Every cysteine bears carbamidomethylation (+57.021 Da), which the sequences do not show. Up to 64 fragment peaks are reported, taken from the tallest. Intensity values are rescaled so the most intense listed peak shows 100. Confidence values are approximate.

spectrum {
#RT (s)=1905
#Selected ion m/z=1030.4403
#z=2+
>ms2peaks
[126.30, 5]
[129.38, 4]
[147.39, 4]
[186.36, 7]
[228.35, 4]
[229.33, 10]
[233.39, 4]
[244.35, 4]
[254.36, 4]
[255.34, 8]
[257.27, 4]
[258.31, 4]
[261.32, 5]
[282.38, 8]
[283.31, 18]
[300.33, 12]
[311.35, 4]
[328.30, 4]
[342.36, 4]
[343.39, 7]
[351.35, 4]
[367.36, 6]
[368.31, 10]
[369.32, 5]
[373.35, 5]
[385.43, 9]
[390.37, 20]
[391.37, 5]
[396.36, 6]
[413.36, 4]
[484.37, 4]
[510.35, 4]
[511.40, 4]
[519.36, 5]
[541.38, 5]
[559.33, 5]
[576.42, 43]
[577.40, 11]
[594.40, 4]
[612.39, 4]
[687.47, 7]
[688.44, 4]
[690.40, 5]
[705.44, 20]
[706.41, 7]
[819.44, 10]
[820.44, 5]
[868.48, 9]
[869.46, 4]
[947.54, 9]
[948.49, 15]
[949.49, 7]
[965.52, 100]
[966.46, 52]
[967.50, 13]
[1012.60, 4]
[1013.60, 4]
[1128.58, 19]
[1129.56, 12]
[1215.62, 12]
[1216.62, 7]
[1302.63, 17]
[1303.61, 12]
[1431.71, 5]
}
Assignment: ANGGIDTESSYPYEGENEK (high, 99%)
Molecular formula: C86H126N22O37
Mass error: +0.3 ppm
Explained intensity: 73%
Protein match: Cathepsin L (A0A913XI18)
Organism: Exaiptasia diaphana
Neutral mass: 2058.866 Da
Order not shown by the fragments: A1-G4, D6-T7, N17-K19
Identified fragments: 390.37: y3; 519.36: y4; 576.42: y5; 705.44: y6; 868.48: y7; 965.52: y8; 1128.58: y9; 1215.62: y10; 1302.63: y11; 1431.71: y12; 300.33: b4; 413.36: b5; 373.35: y3-NH3; 559.33: y5-NH3; 687.47: y6-H2O; 947.54: y8-H2O; 948.49: y8-NH3; 282.38: b4-H2O; 283.31: b4-NH3; 396.36: b5-NH3; 510.35: b6-H2O; 612.39: b7-NH3; 385.43: a5; 391.37: y3 iso1; 577.40: y5 iso1; 706.41: y6 iso1; 869.46: y7 iso1; 949.49: y8-NH3 iso1; 966.46: y8 iso1; 1129.56: y9 iso1; 1216.62: y10 iso1; 1303.61: y11 iso1

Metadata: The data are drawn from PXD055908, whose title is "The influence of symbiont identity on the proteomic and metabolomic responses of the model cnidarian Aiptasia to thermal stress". Material from Exaiptasia diaphana was analysed. The sample: material: host tissue fraction (symbionts removed). The proteins underwent trypsin digestion. Measured on Orbitrap Fusion Lumos (HCD). Fragment m/z values are accurate only to about 0.5.